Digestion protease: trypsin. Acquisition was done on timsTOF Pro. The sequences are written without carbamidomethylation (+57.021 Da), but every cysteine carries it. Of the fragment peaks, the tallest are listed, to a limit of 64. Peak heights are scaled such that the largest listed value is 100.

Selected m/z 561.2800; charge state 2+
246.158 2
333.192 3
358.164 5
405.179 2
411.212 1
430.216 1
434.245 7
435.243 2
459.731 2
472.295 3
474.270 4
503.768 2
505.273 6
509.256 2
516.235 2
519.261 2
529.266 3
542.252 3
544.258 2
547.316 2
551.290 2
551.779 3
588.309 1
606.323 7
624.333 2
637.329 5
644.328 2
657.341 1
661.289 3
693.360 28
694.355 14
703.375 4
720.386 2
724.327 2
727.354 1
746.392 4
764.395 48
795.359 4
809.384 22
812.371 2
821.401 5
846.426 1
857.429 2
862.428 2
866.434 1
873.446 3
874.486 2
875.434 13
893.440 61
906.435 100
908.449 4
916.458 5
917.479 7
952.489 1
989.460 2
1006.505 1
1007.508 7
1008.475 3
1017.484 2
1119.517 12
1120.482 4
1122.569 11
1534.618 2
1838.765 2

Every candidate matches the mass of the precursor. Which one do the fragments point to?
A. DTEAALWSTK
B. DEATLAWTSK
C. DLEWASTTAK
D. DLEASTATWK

D = DLEASTATWK. The b and y ions that match come to 2 for A, 2 for B, 5 for C and 11 for D.

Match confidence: 0.99
Fragment annotation:
m/z 333.19: y2
m/z 434.25: y3
m/z 505.27: y4
m/z 606.32: y5
m/z 693.36: y6
m/z 764.40: y7
m/z 893.44: y8
m/z 1006.51: y9
m/z 503.77: y9(2+)
m/z 358.16: b3
m/z 516.24: b5
m/z 588.31: y5-H2O
m/z 746.39: y7-H2O
m/z 875.43: y8-H2O